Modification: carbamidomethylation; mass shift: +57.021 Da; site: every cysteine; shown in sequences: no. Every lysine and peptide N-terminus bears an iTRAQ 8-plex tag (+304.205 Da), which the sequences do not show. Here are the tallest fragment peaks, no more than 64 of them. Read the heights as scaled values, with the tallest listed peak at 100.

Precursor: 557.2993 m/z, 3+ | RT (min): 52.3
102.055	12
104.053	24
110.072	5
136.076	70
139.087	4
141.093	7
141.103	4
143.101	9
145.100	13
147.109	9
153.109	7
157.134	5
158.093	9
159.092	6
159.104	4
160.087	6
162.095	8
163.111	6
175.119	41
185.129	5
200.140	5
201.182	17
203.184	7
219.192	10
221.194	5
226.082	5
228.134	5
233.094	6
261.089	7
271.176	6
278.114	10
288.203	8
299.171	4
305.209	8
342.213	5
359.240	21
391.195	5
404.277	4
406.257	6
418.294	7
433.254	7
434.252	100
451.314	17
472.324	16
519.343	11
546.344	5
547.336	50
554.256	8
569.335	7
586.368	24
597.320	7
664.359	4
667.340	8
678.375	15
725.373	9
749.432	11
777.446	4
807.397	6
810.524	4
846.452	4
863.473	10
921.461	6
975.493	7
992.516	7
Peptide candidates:
1) EIMENYNIALR	almost certain, 99%
Mods: only the fixed ones
Elemental formula: C66[13C]7H120N19[15N]O22S
Calculated monoisotopic mass: 1668.8812 Da
Observed mass: 1668.876 Da
Order not shown by the fragments: none
Peak annotations:
y1 175.12
y2 288.20
y3 359.24
y4 472.32
y5 586.37
y6 749.43
y7 863.47
y8 992.52
b1 434.25
b2 547.34
b3 678.38
b5 921.46
y1-NH3 158.09
y2-NH3 271.18
y3-NH3 342.21
y5-NH3 569.34
y7-NH3 846.45
y8-NH3 975.49
a1 406.26
a2 519.34
int IA-CO 157.13
int IA 185.13
int NI-CO 200.14
int NI 228.13
int ME-CO 233.09
int ME 261.09
int NY 278.11
int NIA 299.17
int YNI 391.20
immonium E 102.06
immonium M 104.05
immonium Y 136.08

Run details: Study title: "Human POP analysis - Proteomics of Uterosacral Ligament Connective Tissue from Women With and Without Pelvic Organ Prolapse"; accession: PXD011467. The sample material stems from Homo sapiens. The sample was digested using trypsin. Instrument: Q Exactive.